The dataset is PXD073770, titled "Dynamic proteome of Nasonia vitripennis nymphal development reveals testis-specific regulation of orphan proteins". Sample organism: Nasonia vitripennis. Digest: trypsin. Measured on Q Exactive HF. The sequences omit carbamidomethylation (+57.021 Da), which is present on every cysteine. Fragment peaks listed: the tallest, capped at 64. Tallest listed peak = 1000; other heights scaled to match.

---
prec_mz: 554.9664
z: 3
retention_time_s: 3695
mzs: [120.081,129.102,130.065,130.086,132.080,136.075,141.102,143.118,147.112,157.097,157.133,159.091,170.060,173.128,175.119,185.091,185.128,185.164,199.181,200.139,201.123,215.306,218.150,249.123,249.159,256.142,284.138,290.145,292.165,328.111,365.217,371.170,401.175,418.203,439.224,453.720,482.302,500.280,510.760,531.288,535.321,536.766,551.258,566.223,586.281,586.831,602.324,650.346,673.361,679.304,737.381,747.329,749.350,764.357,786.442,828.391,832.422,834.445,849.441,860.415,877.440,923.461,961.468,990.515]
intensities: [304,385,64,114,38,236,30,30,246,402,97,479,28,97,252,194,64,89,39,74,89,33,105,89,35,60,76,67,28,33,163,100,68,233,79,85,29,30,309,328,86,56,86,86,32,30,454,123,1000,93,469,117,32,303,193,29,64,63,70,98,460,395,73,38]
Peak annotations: 175.12 [y1]; 290.15 [y2]; 418.20 [y3]; 531.29 [y4]; 602.32 [y5]; 673.36 [y6]; 786.44 [y7]; 292.17 [b2]; 764.36 [b6]; 877.44 [b7]; 439.22 [b7^2+]; 990.52 [b8]; 401.18 [y3-NH3]; 747.33 [b6-NH3]; 860.42 [b7-NH3]; 365.22 [a3]; 849.44 [a7]; 157.13 [LA-CO internal]; 185.13 [LA internal]; 136.08 [imm. Y]
Likeliest peptide: KYTQENLLAALQDR
Confidence: 99%
Modifications: none
Calculated monoisotopic mass: 1661.8737 Da
Measured neutral mass: 1661.877 Da
Residues the ladder does not order: K1-Y2, T3-N6